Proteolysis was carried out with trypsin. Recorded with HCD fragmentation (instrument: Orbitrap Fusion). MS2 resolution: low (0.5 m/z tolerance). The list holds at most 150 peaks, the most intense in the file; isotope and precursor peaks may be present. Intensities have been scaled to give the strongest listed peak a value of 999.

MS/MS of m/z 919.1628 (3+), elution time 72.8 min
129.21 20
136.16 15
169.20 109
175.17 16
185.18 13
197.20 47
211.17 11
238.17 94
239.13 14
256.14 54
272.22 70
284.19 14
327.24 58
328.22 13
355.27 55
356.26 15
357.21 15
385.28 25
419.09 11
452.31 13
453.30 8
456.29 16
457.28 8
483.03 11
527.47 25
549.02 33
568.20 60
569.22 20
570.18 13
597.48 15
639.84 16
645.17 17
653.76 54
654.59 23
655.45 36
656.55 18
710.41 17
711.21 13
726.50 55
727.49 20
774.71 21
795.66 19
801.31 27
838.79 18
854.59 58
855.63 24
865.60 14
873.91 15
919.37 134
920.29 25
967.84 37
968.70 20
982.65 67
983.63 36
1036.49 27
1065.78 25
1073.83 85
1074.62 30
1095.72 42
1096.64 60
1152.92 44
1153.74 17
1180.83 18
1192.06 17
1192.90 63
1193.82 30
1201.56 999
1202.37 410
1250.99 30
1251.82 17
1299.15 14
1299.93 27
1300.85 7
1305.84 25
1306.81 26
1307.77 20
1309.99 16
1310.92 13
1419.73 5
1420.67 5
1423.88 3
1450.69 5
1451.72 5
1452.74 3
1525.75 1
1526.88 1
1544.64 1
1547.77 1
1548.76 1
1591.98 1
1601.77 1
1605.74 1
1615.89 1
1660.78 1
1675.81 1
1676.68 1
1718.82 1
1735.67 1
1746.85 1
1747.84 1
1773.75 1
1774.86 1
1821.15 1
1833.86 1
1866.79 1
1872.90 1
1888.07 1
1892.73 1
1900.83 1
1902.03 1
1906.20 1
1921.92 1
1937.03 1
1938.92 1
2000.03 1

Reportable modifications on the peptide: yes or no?
Nope.

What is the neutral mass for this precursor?
Take the m/z, subtract 1.00728, multiply what remains by 3, and you get 2754.467 Da.

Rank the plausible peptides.
* ASPVPGTPDRLQCQPLLQQAQAAIPR [99%]

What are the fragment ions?
272.22: y_2
385.28: y_3
527.47: y_5
655.45: y_6
726.50: y_7
854.59: y_8
982.65: y_9
1095.72: y_10
1305.84: y_12
967.84: y_17++
1073.83: y_19++
1152.92: y_21++
1201.56: y_22++
801.31: y_22+++
1250.99: y_23++
256.14: b_3
355.27: b_4
774.71: b_15++
238.17: b_3-H2O
169.20: b_4-H2O++
327.24: a_4
356.26: b_4 13C
656.55: y_6 13C
727.49: y_7 13C
855.63: y_8 13C
983.63: y_9 13C